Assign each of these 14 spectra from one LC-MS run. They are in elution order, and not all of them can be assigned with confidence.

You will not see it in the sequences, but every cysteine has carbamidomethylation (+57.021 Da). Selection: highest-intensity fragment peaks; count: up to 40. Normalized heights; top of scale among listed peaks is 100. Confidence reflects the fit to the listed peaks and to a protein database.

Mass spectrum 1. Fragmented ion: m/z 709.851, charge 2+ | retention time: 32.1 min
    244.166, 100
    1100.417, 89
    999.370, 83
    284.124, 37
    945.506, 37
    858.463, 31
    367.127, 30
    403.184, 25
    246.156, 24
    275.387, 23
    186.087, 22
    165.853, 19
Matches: {"QGESASTSGGAAGLPK selected as M+1": 0.90}
Elemental formula: C57H96N18O24
Calculated monoisotopic mass: 1416.6845 Da
Protein match: 3-isopropylmalate dehydratase (LEU2, B8CEE0)
Position in protein: 557-572
Identified fragments:
186.09  b2+
244.17  y2+
858.46  y10+
945.51  y11+

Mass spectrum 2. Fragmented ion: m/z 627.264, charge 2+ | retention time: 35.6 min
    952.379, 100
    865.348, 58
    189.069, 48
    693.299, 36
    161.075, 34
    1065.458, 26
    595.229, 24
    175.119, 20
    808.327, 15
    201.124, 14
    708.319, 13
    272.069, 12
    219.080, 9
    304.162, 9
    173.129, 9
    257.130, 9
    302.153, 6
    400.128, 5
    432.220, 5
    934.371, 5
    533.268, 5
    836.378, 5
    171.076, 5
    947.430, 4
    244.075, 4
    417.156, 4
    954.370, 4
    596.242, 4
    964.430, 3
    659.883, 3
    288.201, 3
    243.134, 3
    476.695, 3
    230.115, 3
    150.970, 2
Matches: {"GMLSGDCTQER": 0.99}
Elemental formula: C47H80N16O20S2
Calculated monoisotopic mass: 1252.5176 Da
Identified fragments:
161.08  a2+
173.13  int(LS-CO)
175.12  y1+
189.07  b2+
201.12  int(LS)
230.12  int(TQ)
302.15  b3+
304.16  y2+
432.22  y3+
476.70  y8++
533.27  y4+
693.30  y5+
808.33  y6+
865.35  y7+
934.37  y8-H2O+
952.38  y8+
1065.46  y9+

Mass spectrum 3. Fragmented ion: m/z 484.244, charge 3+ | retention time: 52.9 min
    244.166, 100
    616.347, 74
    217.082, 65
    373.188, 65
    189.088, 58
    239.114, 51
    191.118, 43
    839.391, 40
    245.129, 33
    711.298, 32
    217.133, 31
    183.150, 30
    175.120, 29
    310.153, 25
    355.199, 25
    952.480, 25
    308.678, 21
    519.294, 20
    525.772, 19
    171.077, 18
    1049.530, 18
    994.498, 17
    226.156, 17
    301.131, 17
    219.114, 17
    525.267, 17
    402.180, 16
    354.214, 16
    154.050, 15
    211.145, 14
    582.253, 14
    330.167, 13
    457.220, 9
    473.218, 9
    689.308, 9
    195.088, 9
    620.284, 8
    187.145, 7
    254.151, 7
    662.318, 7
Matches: {"SELAPLKEEYDR selected as M+1": 0.90}
Elemental formula: C63H100N16O23
Calculated monoisotopic mass: 1448.7147 Da
Protein match: Uncharacterized protein (THAPSDRAFT_25262, B8CE59)
Position in protein: 203-214
Identified fragments:
175.12  y1+
189.09  a2+
217.08  b2+
330.17  b3+
525.27  y8++
525.77  y8++ 13C
582.25  y4+
711.30  y5+
839.39  y6+
952.48  y7+
1049.53  y8+

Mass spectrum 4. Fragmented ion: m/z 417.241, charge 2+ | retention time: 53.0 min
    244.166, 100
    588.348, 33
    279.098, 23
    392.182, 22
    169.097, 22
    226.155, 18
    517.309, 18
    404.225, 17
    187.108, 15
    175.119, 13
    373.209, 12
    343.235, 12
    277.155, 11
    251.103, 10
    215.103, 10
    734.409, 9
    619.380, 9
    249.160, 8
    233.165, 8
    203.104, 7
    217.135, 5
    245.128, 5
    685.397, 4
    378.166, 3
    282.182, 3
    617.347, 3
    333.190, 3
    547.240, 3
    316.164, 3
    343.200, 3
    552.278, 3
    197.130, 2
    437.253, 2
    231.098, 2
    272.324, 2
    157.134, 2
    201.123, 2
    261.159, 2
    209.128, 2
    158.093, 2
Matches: {"FPALAASR selected as M+1": 0.90}
Elemental formula: C38H61N11O10
Calculated monoisotopic mass: 831.4603 Da
Protein match: Uncharacterized protein (THAPSDRAFT_25744, B8CFP6)
Position in protein: 286-293
Identified fragments:
158.09  y1-NH3+
175.12  y1+
217.14  a2+
245.13  b2+
282.18  int(PAL)
316.16  b3+
333.19  y3+
343.20  y7++
404.23  y4+
517.31  y5+
588.35  y6+
685.40  y7+

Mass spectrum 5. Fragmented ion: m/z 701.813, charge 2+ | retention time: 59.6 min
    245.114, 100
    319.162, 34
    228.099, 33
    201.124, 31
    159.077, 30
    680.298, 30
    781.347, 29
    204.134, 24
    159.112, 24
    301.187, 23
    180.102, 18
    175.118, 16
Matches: {"TGSVEFTTEMDGK selected as M+1": 0.90}
Elemental formula: C58H92N14O24S
Calculated monoisotopic mass: 1400.6130 Da
Protein match: GOLD domain-containing protein (THAPSDRAFT_40097, B8BWE4)
Position in protein: 120-132
Identified fragments:
159.08  b2+
204.13  y2+
228.10  b3-H2O+
319.16  y3+
680.30  y6+
781.35  y7+

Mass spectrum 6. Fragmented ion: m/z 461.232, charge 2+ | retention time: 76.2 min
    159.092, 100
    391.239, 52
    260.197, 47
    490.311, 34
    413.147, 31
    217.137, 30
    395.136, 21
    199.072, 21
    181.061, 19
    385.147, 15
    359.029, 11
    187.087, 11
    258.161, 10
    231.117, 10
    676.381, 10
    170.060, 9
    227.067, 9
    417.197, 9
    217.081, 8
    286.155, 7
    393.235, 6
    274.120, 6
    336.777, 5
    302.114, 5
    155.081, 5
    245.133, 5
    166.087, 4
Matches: {"EDWVMIK selected as M+1": 0.85, "EDWVMLK selected as M+1": 0.10}
Elemental formula: C42H65N9O12S
Calculated monoisotopic mass: 919.4473 Da
Identified fragments, assuming the first:
159.09  Imm-W
217.08  a2+
217.14  int(MI-CO)
227.07  b2-H2O+
231.12  int(VM)
245.13  int(MI)
258.16  int(WV-CO)
260.20  y2+
274.12  int(DW-CO)
286.16  int(WV)
302.11  int(DW)
391.24  y3+
413.15  b3-H2O+
417.20  int(WVM)
490.31  y4+
676.38  y5+

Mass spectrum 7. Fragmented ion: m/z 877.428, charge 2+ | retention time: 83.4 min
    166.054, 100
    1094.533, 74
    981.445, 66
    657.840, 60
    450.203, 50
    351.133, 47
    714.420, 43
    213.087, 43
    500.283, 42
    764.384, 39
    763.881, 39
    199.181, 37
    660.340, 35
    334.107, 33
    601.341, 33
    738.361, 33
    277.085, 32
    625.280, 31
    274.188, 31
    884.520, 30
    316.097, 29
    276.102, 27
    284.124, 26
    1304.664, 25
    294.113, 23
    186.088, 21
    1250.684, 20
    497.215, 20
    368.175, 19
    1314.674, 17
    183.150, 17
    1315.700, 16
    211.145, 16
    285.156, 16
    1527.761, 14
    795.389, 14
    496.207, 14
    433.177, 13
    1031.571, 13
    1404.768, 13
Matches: {"MVHEQLGGELPIVGQM[+15.9949]": 0.90}
Elemental formula: C75H124N20O24S2
Calculated monoisotopic mass: 1752.8539 Da
Identified fragments:
166.05  y1+
183.15  int(LP-CO)
186.09  int(GQ)
211.15  int(LP)
276.10  y2-H2O+
277.09  y2-NH3+
285.16  int(VGQ)
294.11  y2+
334.11  y3-NH3+
351.13  y3+
368.18  b3+
433.18  y4-NH3+
450.20  y4+
497.22  b4+
625.28  b5+
660.34  y6+
738.36  b6+
795.39  b7+
981.45  b9+
1094.53  b10+
1304.66  b12+

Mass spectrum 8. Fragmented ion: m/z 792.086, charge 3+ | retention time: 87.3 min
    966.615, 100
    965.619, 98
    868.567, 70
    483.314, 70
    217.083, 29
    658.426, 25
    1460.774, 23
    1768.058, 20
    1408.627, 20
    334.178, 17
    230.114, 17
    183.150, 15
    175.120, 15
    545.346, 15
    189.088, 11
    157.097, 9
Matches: {"SENGVSSSDDKSTLPPIIVGTIR selected as M+2": 0.75, "SEN[+0.9840]GVSSSDDKSTLPPIIVGTIR selected as M+1": 0.15}
Protein match: Uncharacterized protein (THAPSDRAFT_3323, B8BXG6)
Position in protein: 150-172
Identified fragments, assuming the first:
157.10  int(GV)
175.12  y1+
189.09  a2+
217.08  b2+
483.31  y9++
545.35  y5+
658.43  y6+
868.57  y8+
965.62  y9+
966.62  y9+ 13C

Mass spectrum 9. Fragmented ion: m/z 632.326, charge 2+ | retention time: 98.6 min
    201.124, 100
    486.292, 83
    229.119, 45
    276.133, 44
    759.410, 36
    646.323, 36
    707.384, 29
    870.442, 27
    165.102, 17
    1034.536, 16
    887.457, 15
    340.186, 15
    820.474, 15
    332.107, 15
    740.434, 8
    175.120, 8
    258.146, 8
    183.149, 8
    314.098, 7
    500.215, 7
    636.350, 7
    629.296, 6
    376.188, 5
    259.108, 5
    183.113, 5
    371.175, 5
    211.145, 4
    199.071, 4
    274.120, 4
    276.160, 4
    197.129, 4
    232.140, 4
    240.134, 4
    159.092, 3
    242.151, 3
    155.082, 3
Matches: {"DLFQLCPLEK selected as M+1": 0.99}
Elemental formula: C57H91N13O17S
Calculated monoisotopic mass: 1261.6377 Da
Protein match: NADH dehydrogenase subunit 9 (nad9, Q3S279)
Position in protein: 12-21
Identified fragments:
183.15  int(PL-CO)
201.12  a2+
211.15  int(PL)
229.12  b2+
242.15  int(QL)
258.15  y2-H2O+
276.13  int(FQ)
276.16  y2+
340.19  int(PLE)
371.18  int(LCP)
376.19  b3+
486.29  y4+
500.22  int(CPLE)
629.30  y5-NH3+
646.32  y5+
759.41  y6+
870.44  y7-NH3+
887.46  y7+
1034.54  y8+

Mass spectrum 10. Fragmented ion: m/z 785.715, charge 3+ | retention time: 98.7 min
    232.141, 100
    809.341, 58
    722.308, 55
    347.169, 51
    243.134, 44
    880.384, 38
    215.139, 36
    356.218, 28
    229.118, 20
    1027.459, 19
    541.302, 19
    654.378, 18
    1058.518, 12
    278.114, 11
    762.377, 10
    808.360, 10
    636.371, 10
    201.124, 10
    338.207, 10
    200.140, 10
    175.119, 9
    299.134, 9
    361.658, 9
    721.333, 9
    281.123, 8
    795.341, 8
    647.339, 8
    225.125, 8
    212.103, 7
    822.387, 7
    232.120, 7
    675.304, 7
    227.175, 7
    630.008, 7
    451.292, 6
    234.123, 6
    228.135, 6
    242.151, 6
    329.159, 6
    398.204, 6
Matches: {"EILINAPGGSVYNFASPYDN[+0.9840]GR": 0.90}
Elemental formula: C105H155N27O35
Calculated monoisotopic mass: 2354.1179 Da
Protein match: Chitin-binding type-1 domain-containing protein (THAPS_12594, B5YLV4)
Position in protein: 237-258
Identified fragments:
175.12  y1+
200.14  int(IN-CO)
212.10  int(PGG)
215.14  a2+
225.13  b2-H2O+
227.18  int(IL)
228.14  int(IN)
232.14  y2+
243.13  b2+
278.11  int(YN)
299.13  int(PGGS)
329.16  y3-H2O+
338.21  b3-H2O+
347.17  y3+
356.22  b3+
361.66  y6++
398.20  int(PGGSV)
451.29  b4-H2O+
636.37  b6-H2O+
654.38  b6+
722.31  y6+
809.34  y7+
880.38  y8+
1027.46  y9+

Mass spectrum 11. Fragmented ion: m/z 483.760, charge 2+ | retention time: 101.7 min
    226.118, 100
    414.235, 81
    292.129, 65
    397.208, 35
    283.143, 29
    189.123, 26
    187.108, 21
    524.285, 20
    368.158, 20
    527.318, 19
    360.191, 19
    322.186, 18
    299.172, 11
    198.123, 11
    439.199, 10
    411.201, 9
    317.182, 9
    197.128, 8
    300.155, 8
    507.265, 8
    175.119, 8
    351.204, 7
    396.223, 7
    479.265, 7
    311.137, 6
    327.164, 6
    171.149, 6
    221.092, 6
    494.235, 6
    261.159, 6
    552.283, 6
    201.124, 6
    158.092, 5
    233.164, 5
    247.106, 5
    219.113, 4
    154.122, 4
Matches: {"AGYFLPQGI selected as M+1": 0.99}
Elemental formula: C47H68N10O12
Calculated monoisotopic mass: 964.5018 Da
Protein match: Fucoxanthin chl a/c protein, lhca clade (Lhca2, B8BUU4)
Position in protein: 242-250
Identified fragments:
189.12  y2+
198.12  int(PQ-CO)
221.09  int(GY)
226.12  int(PQ)
233.16  int(FL-CO)
261.16  int(FL)
283.14  int(PQG)
292.13  b3+
299.17  y3-H2O+
300.16  y3-NH3+
311.14  int(YF)
317.18  y3+
368.16  int(GYF)
396.22  y4-H2O+
397.21  y4-NH3+
411.20  a4+
414.24  y4+
439.20  b4+
524.29  a5+
527.32  y5+
552.28  b5+

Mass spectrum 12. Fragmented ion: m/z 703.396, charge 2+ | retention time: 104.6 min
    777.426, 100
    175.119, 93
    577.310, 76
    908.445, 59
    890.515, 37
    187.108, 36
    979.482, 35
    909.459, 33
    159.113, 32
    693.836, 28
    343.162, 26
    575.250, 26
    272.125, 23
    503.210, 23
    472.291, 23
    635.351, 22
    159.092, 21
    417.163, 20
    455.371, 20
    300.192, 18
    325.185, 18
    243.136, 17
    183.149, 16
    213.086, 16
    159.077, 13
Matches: {"SVLTNLSLPSAFR selected as M+1": 0.99}
Elemental formula: C63H105N17O19
Calculated monoisotopic mass: 1403.7773 Da
Protein match: Ion transport domain-containing protein (THAPSDRAFT_23036, B8C5D9)
Position in protein: 279-291
Identified fragments:
159.08  int(SA)
159.11  a2+
175.12  y1+
187.11  b2+
300.19  b3+
577.31  y5+
777.43  y7+
890.52  y8+

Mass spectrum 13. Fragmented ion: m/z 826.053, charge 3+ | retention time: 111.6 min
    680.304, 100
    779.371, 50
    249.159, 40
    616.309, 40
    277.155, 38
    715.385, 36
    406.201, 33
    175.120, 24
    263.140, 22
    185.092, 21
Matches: {"LYEVFEEPSYYYLVTEQM[+15.9949]R selected as M+1": 0.90}
Elemental formula: C115H163N23O36S
Calculated monoisotopic mass: 2474.1352 Da
Protein match: non-specific serine/threonine protein kinase (MLK1, B8C8L4)
Position in protein: 97-115
Identified fragments:
175.12  y1+
185.09  int(PS)
249.16  a2+
277.16  b2+
406.20  b3+
616.31  y5-CH4SO+
680.30  y5+
779.37  y6+

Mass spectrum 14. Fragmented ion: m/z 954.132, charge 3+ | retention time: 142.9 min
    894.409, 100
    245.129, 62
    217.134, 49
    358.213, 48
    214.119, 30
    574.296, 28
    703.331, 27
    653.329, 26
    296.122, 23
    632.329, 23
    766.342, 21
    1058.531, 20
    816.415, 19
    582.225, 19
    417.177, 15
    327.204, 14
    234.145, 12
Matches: {"HDSQNLAQPGFDGLDN[+0.9840]LITGLPFLYN": 0.50, "HDSQNLAQPGFDGLDNLITGLPFLYN selected as M+1": 0.10, "another sequence or form": 0.40}
Identified fragments, assuming the first:
296.12  y2+
358.21  int(LPF)
417.18  int(PGFD)
582.23  b5+
653.33  y5+
766.34  b7+
894.41  b8+

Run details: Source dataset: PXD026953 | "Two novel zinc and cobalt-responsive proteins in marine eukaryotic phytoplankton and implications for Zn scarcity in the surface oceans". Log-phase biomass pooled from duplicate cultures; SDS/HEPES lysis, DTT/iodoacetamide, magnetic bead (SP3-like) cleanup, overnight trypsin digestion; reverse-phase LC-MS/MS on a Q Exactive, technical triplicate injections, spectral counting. Sample details: organism: Thalassiosira pseudonana; strain: CCMP1335; material: whole cells; treatment: cobalt added (no zinc); time: log phase; medium: EDTA-buffered trace metal seawater medium. The enzyme used for digestion was trypsin. MS instrument: Q Exactive.